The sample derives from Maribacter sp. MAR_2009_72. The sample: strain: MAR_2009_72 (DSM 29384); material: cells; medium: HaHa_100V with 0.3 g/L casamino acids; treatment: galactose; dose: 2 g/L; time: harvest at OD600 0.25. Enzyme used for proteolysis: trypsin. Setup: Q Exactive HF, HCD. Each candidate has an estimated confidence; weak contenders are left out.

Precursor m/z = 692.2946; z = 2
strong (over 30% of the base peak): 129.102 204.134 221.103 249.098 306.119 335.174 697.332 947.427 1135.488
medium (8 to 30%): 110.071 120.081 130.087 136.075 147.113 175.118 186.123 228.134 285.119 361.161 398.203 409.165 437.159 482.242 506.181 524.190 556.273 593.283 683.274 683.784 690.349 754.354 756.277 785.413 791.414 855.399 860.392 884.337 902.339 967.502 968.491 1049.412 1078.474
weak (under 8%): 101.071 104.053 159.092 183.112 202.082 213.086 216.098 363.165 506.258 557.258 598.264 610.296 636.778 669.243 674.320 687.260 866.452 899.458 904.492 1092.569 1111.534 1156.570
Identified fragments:
  147.113 y1 +K
  204.134 y2 +G
  335.174 y3 +M
  482.242 y4 +F
  610.296 y5 +Q
  697.332 y6 +S
  860.392 y7 +Y
  947.427 y8 +S
  1078.474 y9 +M
  1135.488 y10 +G
  636.778 y11 2+ +H
  249.098 b2 +[Gln->pyro-Glu]-QH
  306.119 b3 +G
  437.159 b4 +M
  524.190 b5 +S
  687.260 b6 +Y
  902.339 b8 +SQ
  1049.412 b9 +F
  129.102 y1-H2O
  130.087 y1-NH3
  186.123 y2-H2O
  506.181 b5-H2O
  669.243 b6-H2O
  756.277 b7-H2O
  884.337 b8-H2O
  221.103 a2
  409.165 a4
  683.784 p-NH3 2+
  216.098 SQ internal
  363.165 SQF internal
  101.071 imm. Q
  104.053 imm. M
  110.071 imm. H
  120.081 imm. F
  136.075 imm. Y
Candidates, best first:
- [Gln->pyro-Glu]-QHGMSYSQFMGK	99%
Modified residues: cyclisation to pyroglutamate on the N-terminus | Share of listed intensity explained: 73% | Observed mass: 1382.575 Da
Probable co-eluting peptide: LNSTITGVEM[Oxidation]FR, 2+, precursor 692.35. Ions: y1 175.118, b2 228.134, y4 598.264, y6 754.354, y7 855.399, y8 968.491, y10 1156.570